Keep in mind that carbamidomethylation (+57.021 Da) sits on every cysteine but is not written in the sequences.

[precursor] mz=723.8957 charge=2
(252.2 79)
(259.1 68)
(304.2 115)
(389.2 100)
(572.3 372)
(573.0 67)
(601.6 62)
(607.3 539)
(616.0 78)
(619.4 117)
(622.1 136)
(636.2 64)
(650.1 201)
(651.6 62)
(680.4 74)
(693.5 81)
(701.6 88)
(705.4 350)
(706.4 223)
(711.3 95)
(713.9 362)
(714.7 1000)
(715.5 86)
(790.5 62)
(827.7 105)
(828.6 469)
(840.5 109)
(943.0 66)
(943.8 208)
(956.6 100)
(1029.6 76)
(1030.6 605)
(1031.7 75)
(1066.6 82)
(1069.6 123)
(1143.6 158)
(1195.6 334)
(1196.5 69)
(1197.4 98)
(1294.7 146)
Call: FGVLSDSK(+6)PEEVK(+6) (99%)
Mods: a heavy SILAC label on K8 and a heavy SILAC label on K13
Molecular formula: C52[13C]12H103N15O22
Calculated mass: 1445.7805 Da
Intensity explained: 68%
Cleavages seen: 10 of 12
Protein's organism: Mus musculus
Neutral mass: 1445.777 Da
Residues whose order the peaks leave open: F1-G2, P9-E10
Annotated peaks:
252.2,y2
607.3,y5
828.6,y7
943.8,y8
1030.6,y9
1143.6,y10
572.3,y10 2+
622.1,y11 2+
304.2,b3
619.4,b6
706.4,b7
840.5,b8
1066.6,b10
1195.6,b11
1294.7,b12
389.2,a4
714.7,precursor-H2O 2+
1031.7,y9 isotope
1196.5,b11 isotope

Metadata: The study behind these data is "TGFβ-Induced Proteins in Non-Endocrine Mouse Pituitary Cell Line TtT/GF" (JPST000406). In terms of species, the sample is from Mus musculus. Recorded for this sample: strain: TtT/GF; material: cultured cells; silac mix: vehicle (light) and SB431542 TGFβ receptor I inhibitor (heavy); fraction: fraction 4. Enzyme used for proteolysis: trypsin. Note that the instrument was LTQ Orbitrap. Fragment tolerance: 0.5 m/z.